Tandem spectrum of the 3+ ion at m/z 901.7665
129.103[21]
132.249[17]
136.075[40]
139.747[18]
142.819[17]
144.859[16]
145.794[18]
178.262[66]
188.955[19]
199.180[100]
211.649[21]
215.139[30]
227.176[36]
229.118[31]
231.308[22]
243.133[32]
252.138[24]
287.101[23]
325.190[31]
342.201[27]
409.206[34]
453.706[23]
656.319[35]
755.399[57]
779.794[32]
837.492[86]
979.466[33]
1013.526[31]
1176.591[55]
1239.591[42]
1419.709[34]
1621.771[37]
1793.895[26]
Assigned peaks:
| m/z | ion |
|---|---|
| 409.206 | y3+ |
| 1013.526 | y8+ |
| 1176.591 | y9+ |
| 1419.709 | y12+ |
| 1621.771 | y14+ |
| 227.176 | b2+ |
| 342.201 | b3+ |
| 129.103 | y1-H2O+ |
| 199.180 | a2+ |
| 136.075 | immonium Y |
Best hit: IIDNGYAYATSDGSVYFDTLKFDK (90%)
Modified residues: none | Molecular formula: C124H179N27O41 | Backbone bonds with an ion: 7 of 23 | Precursor neutral mass: 2702.278 Da

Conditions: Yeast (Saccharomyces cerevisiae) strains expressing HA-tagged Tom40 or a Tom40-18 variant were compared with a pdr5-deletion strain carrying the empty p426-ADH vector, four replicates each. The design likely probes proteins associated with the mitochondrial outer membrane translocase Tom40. Conditions of this sample: organism: Saccharomyces cerevisiae. Enzyme: trypsin. Precursors were fragmented using HCD.